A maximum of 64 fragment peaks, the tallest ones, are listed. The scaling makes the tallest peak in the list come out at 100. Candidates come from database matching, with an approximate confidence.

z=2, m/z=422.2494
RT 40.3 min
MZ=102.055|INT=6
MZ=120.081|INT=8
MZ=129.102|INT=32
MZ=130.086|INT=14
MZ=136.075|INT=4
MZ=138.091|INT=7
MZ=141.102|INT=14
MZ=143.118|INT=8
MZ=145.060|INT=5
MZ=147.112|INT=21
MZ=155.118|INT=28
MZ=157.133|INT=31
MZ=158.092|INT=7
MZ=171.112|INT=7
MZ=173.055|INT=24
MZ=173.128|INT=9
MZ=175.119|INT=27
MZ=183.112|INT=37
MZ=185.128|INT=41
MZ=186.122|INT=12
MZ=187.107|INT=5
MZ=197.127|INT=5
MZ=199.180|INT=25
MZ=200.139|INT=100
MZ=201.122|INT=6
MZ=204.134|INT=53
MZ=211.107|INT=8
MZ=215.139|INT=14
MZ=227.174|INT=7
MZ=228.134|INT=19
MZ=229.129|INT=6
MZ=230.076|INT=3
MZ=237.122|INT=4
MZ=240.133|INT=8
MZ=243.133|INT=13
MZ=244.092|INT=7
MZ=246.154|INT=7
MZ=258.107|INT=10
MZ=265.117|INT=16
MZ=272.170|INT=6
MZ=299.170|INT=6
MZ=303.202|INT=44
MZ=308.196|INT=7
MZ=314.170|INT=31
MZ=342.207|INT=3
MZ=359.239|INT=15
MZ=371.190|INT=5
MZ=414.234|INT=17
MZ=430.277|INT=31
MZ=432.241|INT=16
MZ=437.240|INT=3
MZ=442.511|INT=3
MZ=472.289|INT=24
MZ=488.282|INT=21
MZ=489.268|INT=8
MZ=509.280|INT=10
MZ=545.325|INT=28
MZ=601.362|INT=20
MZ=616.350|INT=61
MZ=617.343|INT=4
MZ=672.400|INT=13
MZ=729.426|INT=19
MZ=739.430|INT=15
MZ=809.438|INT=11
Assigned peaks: imm E (102.06), y1-H2O (129.10), y1-NH3 (130.09), y1 (147.11), y2-H2O (186.12), y2-NH3 (187.11), a2 (200.14), y2 (204.13), b2-NH3 (211.11), b2 (228.13), b3 (299.17), y3 (303.20), int. ALE (314.17), y4-H2O (414.23), y4 (432.24), y5 (545.33)
Top hit: NLALEVGK
ID confidence: likely
Competing matches: NLAIEVGK, unlikely
The sequence fits with Ile and with Leu.
Precursor neutral mass: 842.484 Da
Probably mixed in: DGALELAR [z=2] - b2 (173.06), y1 (175.12), b3 (244.09), y2 (246.15), y3 (359.24), y4 (488.28), y5 (601.36), y6 (672.40), y7 (729.43)

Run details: The protease here was trypsin. The instrument in this experiment was Q Exactive.